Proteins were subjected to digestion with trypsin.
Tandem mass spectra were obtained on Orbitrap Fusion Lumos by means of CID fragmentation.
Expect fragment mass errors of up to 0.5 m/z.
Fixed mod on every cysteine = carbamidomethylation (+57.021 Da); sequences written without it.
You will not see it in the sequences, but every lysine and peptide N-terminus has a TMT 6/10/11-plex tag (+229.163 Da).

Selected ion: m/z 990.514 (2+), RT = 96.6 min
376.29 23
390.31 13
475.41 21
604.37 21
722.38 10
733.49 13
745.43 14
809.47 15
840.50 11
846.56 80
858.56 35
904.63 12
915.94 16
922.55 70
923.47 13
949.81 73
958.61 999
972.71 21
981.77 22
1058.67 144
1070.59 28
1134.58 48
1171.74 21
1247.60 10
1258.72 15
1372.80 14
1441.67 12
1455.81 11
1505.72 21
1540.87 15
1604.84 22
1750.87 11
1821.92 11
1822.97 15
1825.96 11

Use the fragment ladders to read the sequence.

Precursor record: m/z 990.514 | charge 2+ | neutral mass 1979.013 Da.

We read the y series from the C-terminus, starting from water plus a proton (19.018):
y1 376.29: +357.27 = K(+229.16)
y2 475.41: +99.12 = V
y3 604.37: +128.96 = E
y4 733.49: +129.12 = E
y5 846.56: +113.07 = L/I
y7 1058.67: +212.11 = a gap that could be D + P, or L/I + V
y8 1171.74: +113.07 = L/I
Step from the last y ion to MH+: 808.28 = a gap (residues unknown)

b fragments, read from the N-terminus, starting with one proton (1.007):
b1 390.31: +389.30 = C(+57.02) with the terminal +229.16
b 722.38: +332.07 = a gap (residues unknown)
b 922.55: +200.17 = a gap that could be A + E, or L/I + S, or T + V
b 1134.58: +212.03 = a gap that could be D + P, or L/I + V
b 1505.72: +371.14 = a gap (residues unknown)
b 1604.84: +99.12 = V
From the last b ion to the whole peptide (MH+ - H2O): 357.17 = K(+229.16)

Across the two ladders, b 722.38 to the complement of y 1171.74: 86.91 = S

The steps fix C[332.07]SL[212.03]LEEVK, where a mass stands for residues that they leave open. Read L as L or I.

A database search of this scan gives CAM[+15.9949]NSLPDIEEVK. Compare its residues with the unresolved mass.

AM[+15.9949]N weighs 332.115, for the gap of 332.07.
PD weighs 212.080, for the gap of 212.03.
Its calculated mass is 1979.011 Da, and the precursor gives 1979.013.

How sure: 99%
Interpreted peaks:
ion	m/z
y1	376.29
b1	390.31
y2	475.41
y3	604.37
b4	722.38
y4	733.49
y5	846.56
b6	922.55
b6 iso1	923.47
precursor-H2O^2	981.77
y7	1058.67
b8	1134.58
y8	1171.74
b11	1505.72
b12	1604.84